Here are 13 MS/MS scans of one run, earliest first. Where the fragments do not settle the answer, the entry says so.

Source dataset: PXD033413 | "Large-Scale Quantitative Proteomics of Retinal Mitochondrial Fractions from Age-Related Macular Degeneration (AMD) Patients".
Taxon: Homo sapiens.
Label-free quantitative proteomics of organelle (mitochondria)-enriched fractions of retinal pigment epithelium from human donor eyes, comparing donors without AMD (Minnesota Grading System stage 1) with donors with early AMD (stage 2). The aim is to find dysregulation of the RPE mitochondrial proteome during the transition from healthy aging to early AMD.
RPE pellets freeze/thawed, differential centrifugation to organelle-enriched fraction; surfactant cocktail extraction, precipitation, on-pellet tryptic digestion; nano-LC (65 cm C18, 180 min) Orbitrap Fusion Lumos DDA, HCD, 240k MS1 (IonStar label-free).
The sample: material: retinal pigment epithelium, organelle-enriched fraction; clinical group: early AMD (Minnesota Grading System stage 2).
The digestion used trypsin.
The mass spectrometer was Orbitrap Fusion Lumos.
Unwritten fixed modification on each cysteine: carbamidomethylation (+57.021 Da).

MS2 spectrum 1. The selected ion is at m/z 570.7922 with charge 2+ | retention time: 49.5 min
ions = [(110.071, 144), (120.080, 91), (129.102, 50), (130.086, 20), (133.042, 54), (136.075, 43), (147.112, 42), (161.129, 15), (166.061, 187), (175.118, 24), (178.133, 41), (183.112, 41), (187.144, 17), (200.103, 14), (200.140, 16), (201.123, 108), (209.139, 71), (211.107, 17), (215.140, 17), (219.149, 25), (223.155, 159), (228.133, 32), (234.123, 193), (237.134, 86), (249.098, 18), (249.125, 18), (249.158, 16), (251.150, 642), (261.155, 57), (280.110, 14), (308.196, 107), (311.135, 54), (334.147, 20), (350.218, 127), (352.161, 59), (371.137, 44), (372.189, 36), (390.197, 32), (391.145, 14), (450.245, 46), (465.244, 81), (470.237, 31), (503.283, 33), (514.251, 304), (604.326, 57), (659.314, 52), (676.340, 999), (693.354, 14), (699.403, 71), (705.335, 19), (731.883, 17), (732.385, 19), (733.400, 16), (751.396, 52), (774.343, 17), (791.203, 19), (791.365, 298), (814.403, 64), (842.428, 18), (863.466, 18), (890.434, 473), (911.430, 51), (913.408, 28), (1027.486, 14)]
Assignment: LHVDPE(me)NFR
ID confidence: 0.45
Next best: LHVDPENFR(me), probability 0.25
Precursor neutral mass: 1139.570 Da
Ions assigned (first sequence): 110.071 -> H immonium; 120.080 -> F immonium; 175.118 -> y1+; 209.139 -> int HV-CO; 223.155 -> a2+; 237.134 -> int HV; 251.150 -> b2+; 350.218 -> b3+; 352.161 -> int HVD; 465.244 -> b4+; 514.251 -> y8++; 659.314 -> y5-NH3+; 676.340 -> y5+; 774.343 -> y6-NH3+; 791.365 -> y6+; 890.434 -> y7+; 1027.486 -> y8+

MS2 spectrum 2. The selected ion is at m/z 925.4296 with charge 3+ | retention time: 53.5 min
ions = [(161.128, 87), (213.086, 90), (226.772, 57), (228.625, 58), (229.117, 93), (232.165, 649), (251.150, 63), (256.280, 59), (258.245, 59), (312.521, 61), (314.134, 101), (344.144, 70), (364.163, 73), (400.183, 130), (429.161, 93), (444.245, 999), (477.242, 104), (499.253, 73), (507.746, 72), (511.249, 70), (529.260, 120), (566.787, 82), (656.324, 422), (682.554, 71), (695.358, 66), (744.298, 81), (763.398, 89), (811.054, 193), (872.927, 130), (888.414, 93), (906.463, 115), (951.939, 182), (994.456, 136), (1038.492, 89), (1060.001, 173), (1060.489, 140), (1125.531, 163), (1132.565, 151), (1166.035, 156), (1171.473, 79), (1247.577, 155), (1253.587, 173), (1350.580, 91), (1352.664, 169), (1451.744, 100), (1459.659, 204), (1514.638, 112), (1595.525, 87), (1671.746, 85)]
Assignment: no peptide assigned
Precursor neutral mass: 2773.267 Da

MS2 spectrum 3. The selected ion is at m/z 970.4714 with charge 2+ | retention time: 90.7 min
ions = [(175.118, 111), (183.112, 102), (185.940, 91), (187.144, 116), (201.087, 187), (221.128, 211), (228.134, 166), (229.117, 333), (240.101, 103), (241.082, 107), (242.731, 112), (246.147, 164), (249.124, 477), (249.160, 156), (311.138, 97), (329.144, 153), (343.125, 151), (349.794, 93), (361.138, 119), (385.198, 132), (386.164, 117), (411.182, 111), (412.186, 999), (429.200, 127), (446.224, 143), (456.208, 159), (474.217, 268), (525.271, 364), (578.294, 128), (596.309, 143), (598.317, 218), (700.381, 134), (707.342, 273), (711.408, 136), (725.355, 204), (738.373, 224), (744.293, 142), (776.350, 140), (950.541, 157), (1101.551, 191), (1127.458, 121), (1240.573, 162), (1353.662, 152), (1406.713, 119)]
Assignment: SGDTLLLLHHGDFSAEEV
ID confidence: 0.90
Next best: none
Bond coverage: 7 of 17 | Precursor neutral mass: 1938.928 Da
Ions assigned: 229.117 -> y2-H2O+; 343.125 -> b4-H2O+; 361.138 -> b4+; 429.200 -> y4-H2O+; 446.224 -> a5+; 456.208 -> b5-H2O+; 474.217 -> b5+; 700.381 -> b7+; 738.373 -> b14-H2O++; 950.541 -> b9+; 1127.458 -> y10+; 1240.573 -> y11+; 1353.662 -> y12+; 1406.713 -> b13+

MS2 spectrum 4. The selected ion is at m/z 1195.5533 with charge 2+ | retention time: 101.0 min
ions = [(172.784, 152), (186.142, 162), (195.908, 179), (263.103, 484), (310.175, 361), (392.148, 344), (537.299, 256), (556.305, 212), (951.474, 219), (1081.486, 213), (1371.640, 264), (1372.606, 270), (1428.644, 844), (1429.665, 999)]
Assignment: FDEATQLR(cit)GGSFENNWNIYK
ID confidence: 0.85
Next best: none
Bond coverage: 7 of 19 | Precursor neutral mass: 2389.092 Da
Ions assigned: 263.103 -> b2+; 310.175 -> y2+; 392.148 -> b3+; 537.299 -> y4+; 951.474 -> y7+; 1371.640 -> y11+; 1428.644 -> y12+

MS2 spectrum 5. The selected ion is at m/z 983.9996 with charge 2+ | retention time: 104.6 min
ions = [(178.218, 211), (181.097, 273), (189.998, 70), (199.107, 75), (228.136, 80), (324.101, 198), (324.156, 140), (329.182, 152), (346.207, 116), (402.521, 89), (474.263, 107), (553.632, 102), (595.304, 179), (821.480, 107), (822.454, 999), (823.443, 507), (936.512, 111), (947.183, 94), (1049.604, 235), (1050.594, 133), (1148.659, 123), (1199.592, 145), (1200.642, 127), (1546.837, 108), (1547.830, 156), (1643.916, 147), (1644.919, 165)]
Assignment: YCPPETAVLLGSYAVQAK
ID confidence: 0.90
Next best: none
Bond coverage: 7 of 17 | Precursor neutral mass: 1965.985 Da
Ions assigned: 228.136 -> int VQ; 324.101 -> b2+; 324.156 -> int PPE; 329.182 -> y3-NH3+; 346.207 -> y3+; 595.304 -> int PPETAV; 822.454 -> y16++; 823.443 -> y8+; 936.512 -> y9+; 1049.604 -> y10+; 1148.659 -> y11+; 1546.837 -> y15+; 1547.830 -> y15+ M+1; 1643.916 -> y16+; 1644.919 -> y16+ M+1

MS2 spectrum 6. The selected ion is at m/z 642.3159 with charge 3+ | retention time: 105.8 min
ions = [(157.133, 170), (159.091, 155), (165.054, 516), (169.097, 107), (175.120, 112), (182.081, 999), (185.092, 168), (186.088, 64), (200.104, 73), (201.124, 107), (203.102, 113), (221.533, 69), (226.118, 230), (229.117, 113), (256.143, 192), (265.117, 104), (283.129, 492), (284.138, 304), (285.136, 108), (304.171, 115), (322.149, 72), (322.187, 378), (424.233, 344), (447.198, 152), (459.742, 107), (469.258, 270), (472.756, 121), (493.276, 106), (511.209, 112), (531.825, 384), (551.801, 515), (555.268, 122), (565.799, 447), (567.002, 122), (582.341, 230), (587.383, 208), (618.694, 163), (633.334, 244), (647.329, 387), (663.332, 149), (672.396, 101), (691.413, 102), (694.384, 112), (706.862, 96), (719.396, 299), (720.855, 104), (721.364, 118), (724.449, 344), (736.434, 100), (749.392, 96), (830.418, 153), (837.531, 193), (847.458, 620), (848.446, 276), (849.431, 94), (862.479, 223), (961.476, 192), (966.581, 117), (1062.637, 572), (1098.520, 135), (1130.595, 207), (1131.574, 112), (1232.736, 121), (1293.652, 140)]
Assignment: AIHFIHQPWYFTTTY
ID confidence: 0.99
Next best: none
Bond coverage: 11 of 14 | Precursor neutral mass: 1923.926 Da
Ions assigned: 157.133 -> a2+; 159.091 -> W immonium; 182.081 -> y1+; 185.092 -> int TT-H2O; 203.102 -> int TT; 226.118 -> int QP; 256.143 -> int PW-CO; 265.117 -> y2-H2O+; 283.129 -> y2+; 284.138 -> int PW; 285.136 -> int HF; 322.187 -> b3+; 424.233 -> b7++; 469.258 -> b4+; 472.756 -> b8++; 565.799 -> b9++; 582.341 -> b5+; 647.329 -> b10++; 719.396 -> b6+; 720.855 -> b11++; 847.458 -> b7+; 1130.595 -> b9+; 1293.652 -> b10+

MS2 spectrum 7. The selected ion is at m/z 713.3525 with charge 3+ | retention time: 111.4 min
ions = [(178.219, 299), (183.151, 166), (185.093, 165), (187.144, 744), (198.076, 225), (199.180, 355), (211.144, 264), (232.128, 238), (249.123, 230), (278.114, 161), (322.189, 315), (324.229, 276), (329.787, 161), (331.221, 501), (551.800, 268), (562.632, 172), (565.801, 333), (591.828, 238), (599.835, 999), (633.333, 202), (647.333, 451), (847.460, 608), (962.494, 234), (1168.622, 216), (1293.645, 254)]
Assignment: AIHFIHQPWYFTTTYNV
ID confidence: 0.90
Next best: none
Bond coverage: 5 of 16 | Precursor neutral mass: 2137.036 Da
Ions assigned: 232.128 -> y2+; 322.189 -> b3+; 565.801 -> b9++; 647.333 -> b10++; 847.460 -> b7+

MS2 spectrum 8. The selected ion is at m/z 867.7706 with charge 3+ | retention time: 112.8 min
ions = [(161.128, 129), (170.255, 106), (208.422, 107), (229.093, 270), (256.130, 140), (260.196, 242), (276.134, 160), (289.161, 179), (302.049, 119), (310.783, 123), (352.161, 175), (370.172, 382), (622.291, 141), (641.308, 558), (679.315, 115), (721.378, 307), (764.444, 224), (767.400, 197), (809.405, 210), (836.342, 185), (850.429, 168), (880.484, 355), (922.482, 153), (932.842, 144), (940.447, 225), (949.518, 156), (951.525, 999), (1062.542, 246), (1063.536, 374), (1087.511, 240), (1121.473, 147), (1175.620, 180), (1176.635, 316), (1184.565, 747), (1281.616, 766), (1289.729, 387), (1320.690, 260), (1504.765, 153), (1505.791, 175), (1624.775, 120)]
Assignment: no confident match
Precursor neutral mass: 2600.290 Da

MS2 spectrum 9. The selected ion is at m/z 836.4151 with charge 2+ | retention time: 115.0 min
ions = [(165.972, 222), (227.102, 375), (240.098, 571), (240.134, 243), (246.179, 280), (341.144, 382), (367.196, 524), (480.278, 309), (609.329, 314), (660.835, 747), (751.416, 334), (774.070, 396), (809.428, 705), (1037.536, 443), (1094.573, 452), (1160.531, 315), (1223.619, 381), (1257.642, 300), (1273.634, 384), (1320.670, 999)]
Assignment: FGFPEGSVELYAEKV
ID confidence: 0.90
Next best: none
Bond coverage: 6 of 14 | Precursor neutral mass: 1670.816 Da
Ions assigned: 227.102 -> int PE; 246.179 -> y2+; 609.329 -> y5+; 660.835 -> y12++; 1037.536 -> y9+; 1094.573 -> y10+; 1223.619 -> y11+; 1320.670 -> y12+

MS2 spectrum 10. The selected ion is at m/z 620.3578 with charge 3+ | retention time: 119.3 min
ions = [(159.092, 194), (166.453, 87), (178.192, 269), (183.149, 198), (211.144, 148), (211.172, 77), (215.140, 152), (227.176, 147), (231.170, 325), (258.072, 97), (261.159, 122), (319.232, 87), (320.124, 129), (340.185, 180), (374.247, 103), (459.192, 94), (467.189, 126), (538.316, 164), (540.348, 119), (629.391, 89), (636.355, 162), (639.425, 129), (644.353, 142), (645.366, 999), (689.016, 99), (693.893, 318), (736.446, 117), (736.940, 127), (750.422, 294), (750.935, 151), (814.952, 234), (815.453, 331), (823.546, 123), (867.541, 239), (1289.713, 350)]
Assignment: KAQLVVIAHDVDPIELV
ID confidence: 0.99
Next best: none
Bond coverage: 8 of 16 | Precursor neutral mass: 1858.052 Da
Ions assigned: 183.149 -> int PI-CO; 211.144 -> int PI; 231.170 -> y2+; 340.185 -> int PIE; 467.189 -> int HDVD; 538.316 -> b10++; 540.348 -> b5+; 636.355 -> b12-H2O++; 639.425 -> b6+; 645.366 -> b12++; 693.893 -> b13++; 750.422 -> b14++; 814.952 -> b15++; 815.453 -> b15++ M+1; 823.546 -> b8+; 1289.713 -> b12+

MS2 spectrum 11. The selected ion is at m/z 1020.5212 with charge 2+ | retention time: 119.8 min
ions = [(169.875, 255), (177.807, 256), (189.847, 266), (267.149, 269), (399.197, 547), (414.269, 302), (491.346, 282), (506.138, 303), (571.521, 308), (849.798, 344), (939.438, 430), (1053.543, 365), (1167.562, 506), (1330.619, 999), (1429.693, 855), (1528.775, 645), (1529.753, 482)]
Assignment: no peptide assigned
Precursor neutral mass: 2039.028 Da

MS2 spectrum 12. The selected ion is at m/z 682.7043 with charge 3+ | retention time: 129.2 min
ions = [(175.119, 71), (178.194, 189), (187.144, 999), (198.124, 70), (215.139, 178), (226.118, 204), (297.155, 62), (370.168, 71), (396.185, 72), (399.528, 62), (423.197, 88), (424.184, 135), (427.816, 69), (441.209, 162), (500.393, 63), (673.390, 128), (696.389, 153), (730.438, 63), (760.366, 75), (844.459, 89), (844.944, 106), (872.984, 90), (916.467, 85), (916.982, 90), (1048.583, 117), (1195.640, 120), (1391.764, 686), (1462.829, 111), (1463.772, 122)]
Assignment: TISGPQAPVFEFVEQLRK
ID confidence: 0.90
Next best: none
Bond coverage: 8 of 17 | Precursor neutral mass: 2045.091 Da
Ions assigned: 187.144 -> a2+; 198.124 -> int PQ-CO; 215.139 -> b2+; 226.118 -> int PQ; 297.155 -> int PQA; 424.184 -> int FEF; 673.390 -> y5+; 696.389 -> y11++; 844.459 -> y14++; 872.984 -> y15++; 1048.583 -> y8+; 1195.640 -> y9+; 1391.764 -> y11+; 1462.829 -> y12+

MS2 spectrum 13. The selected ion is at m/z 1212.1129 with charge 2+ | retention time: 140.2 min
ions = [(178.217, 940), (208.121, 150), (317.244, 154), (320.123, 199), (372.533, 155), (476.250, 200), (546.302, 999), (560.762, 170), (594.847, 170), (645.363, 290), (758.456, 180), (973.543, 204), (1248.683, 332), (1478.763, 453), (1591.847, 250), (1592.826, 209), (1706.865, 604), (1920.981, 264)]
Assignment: FDGALNVDLTEFQTNLVPYPR(me)
ID confidence: 0.35
Next best: none
Precursor neutral mass: 2422.211 Da
Ions assigned: 320.123 -> b3+; 546.302 -> y4+; 758.456 -> y6+; 973.543 -> y8+; 1248.683 -> y10+; 1478.763 -> y12+; 1591.847 -> y13+; 1706.865 -> y14+